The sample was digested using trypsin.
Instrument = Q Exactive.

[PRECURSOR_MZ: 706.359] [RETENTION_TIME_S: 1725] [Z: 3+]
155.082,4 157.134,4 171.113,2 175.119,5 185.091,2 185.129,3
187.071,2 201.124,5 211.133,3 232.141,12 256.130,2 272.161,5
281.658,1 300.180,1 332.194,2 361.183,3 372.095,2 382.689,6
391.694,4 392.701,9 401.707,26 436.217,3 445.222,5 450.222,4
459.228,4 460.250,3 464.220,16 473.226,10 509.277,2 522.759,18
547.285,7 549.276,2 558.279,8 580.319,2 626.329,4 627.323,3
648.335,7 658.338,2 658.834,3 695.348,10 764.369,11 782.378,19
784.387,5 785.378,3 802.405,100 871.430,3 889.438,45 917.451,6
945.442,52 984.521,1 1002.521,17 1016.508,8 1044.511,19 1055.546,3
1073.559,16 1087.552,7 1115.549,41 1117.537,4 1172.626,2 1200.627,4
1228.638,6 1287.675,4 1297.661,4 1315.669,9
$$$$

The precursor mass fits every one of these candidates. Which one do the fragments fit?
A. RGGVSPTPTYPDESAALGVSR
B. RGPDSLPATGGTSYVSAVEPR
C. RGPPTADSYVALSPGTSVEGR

The answer is RGPPTADSYVALSPGTSVEGR, option C. Matched b and y ions stand at 3 for A, 2 for B and 26 for C.

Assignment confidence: firm
Marked peaks: y8 at 802.405 | b9 at 945.442 | y9 at 889.438 | b11 at 1115.549 | y8^2 at 401.707 | b8 at 782.378 | b10 at 1044.511 | b10^2 at 522.759 | y10 at 1002.521 | b9-H2O^2 at 464.220 | y11 at 1073.559 | y2 at 232.141 | b8-H2O at 764.369 | b7 at 695.348 | b9^2 at 473.226 | b13 at 1315.669 | y8-H2O^2 at 392.701 | b11^2 at 558.279 | y5 at 547.285 | a11 at 1087.552 | y6 at 648.335 | b12 at 1228.638 | a9 at 917.451 | b8-H2O^2 at 382.689 | y9^2 at 445.222 | int ALS at 272.161 | int LS at 201.124 | y1 at 175.119 | b8^2 at 391.694 | a13 at 1287.675 | b13-H2O at 1297.661 | int GP at 155.082 | int AL-CO at 157.134 | int AL at 185.129 | y11-H2O at 1055.546 | y3 at 361.183 | y9-H2O^2 at 436.217 | y4 at 460.250 | y8-NH3 at 785.378 | y9-H2O at 871.430 | b13^2 isotope at 658.834 | int VA at 171.113 | y12 at 1172.626 | b11-H2O^2 at 549.276 | int SP at 185.091 | b6 at 580.319 | int PGT at 256.130 | int AD at 187.071 | b13^2 at 658.338 | b6-H2O^2 at 281.658